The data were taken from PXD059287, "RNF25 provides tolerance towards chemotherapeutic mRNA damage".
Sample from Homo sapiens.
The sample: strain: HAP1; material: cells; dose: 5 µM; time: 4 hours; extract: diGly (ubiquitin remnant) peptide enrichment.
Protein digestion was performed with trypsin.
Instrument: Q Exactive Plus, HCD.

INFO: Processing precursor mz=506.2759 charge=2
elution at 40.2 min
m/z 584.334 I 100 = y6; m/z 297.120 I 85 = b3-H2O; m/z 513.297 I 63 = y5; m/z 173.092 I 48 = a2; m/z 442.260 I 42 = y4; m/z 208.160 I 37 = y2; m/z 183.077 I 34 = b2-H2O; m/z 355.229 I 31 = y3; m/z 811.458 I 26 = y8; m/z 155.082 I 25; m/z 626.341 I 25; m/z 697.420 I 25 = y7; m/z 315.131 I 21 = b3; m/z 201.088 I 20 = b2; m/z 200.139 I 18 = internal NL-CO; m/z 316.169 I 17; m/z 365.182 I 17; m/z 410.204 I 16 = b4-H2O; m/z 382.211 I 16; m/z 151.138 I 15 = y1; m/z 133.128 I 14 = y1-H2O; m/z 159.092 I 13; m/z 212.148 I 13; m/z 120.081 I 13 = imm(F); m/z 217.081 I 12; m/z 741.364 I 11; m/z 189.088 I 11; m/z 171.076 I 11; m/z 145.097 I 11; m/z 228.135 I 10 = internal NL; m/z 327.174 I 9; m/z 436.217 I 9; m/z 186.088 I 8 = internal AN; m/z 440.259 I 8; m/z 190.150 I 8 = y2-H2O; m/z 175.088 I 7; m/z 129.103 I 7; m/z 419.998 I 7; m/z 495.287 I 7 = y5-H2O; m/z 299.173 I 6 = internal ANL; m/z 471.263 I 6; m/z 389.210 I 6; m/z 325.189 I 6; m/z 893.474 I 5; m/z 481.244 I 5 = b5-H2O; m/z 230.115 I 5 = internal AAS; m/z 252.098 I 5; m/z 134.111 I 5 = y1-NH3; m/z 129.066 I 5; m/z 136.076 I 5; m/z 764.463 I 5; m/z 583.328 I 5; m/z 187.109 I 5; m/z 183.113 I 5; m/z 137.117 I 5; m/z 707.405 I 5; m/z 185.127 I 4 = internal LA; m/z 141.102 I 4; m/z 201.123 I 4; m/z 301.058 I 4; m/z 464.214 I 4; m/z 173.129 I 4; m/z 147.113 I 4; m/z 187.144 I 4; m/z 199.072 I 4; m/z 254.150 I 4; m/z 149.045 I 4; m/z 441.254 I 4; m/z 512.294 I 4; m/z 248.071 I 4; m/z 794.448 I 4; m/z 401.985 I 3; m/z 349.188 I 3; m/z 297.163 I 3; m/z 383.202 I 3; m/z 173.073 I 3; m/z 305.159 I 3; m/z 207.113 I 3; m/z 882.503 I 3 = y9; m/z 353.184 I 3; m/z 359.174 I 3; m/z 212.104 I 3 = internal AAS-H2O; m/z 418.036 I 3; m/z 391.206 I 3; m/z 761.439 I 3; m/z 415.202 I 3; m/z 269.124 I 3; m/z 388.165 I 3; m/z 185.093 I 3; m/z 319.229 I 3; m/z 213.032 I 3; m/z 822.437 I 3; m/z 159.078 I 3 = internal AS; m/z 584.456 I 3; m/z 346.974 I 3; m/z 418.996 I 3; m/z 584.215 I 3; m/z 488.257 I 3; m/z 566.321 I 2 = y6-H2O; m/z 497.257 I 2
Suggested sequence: EANLAASFGK[Label:2H(4)] (secure)
Modified residues: a SILAC label on K10 | Chemical formula: C44H66[2H]4N12O15 | Theoretical neutral mass: 1010.5335 Da | Explained intensity: 62% | Backbone bonds with an ion: 9 of 9 | From protein: Dihydrolipoyl dehydrogenase, mitochondrial (DLD, P09622) | Protein's organism: Homo sapiens | Measured neutral mass: 1010.537 Da | Residues whose order the peaks leave open: none